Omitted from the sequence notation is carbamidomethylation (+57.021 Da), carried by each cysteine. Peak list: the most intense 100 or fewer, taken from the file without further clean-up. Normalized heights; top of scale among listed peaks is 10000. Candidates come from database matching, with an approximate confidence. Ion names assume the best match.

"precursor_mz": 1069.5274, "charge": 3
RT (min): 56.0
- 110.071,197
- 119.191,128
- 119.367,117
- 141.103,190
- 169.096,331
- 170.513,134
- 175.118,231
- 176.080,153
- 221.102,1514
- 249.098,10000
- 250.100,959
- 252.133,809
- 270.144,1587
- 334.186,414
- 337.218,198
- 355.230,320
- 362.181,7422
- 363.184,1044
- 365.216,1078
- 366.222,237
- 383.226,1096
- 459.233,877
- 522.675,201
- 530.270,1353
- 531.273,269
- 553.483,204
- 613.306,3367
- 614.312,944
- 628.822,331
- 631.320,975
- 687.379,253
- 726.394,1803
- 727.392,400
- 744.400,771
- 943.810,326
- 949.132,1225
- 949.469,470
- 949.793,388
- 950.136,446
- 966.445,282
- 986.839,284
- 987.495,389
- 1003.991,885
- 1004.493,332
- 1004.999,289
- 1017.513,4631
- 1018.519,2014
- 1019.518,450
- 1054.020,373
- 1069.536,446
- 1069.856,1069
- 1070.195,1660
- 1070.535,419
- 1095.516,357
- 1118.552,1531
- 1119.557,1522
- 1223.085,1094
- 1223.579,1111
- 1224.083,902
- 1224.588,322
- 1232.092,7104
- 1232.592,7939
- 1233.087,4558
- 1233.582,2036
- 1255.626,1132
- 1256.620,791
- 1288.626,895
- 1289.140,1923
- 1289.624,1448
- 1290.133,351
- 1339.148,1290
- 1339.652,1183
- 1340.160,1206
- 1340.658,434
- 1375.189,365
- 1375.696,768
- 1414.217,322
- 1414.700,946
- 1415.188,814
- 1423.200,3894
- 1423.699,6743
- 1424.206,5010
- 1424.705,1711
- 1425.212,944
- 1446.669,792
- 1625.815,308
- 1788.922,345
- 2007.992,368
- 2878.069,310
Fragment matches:
110.071  immonium H
141.103  int(PA-CO)
169.096  int(PA)
175.118  y1
221.102  a2
249.098  b2
250.100  b2 13C
252.133  int(PAT-H2O)
270.144  int(PAT)
334.186  a3
362.181  b3
363.184  b3 13C
383.226  int(LPAT)
459.233  b4
530.270  b5
531.273  b5 13C
613.306  b6-H2O
614.312  b6-H2O 13C
631.320  b6
726.394  b7-H2O
727.392  b7-H2O 13C
744.400  b7
949.132  y25+++
949.469  y25+++ 13C
1003.991  y17++
1004.493  y17++ 13C
1004.999  y17++ 13C2
1017.513  y9
1018.519  y9 13C
1019.518  y9 13C2
1118.552  y10
1119.557  y10 13C
1223.085  y21-H2O++
1223.579  y21-H2O++ 13C
1224.083  y21-H2O++ 13C2
1224.588  y21-H2O++ 13C3
1232.092  y21++
1232.592  y21++ 13C
1233.087  y21++ 13C2
1233.582  y21++ 13C3
1255.626  y11
1256.620  y11 13C
1288.626  y22++
1339.148  y23++
1339.652  y23++ 13C
1340.160  y23++ 13C2
1340.658  y23++ 13C3
1414.217  y25-H2O++
1414.700  y25-NH3++
1423.200  y25++
1423.699  y25++ 13C
1424.206  y25++ 13C2
1424.705  y25++ 13C3
1625.815  y14
Potential peptides:
1) [Gln->pyro-Glu]-QHLPATLPEMVAFYQELHTPTQGQTMVR (probable)
Share of listed intensity explained: 85% | Bonds covered: 12 of 27 | Taxon: Homo sapiens

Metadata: This sample is of Homo sapiens origin. Protease: trypsin. Fragmentation used: HCD.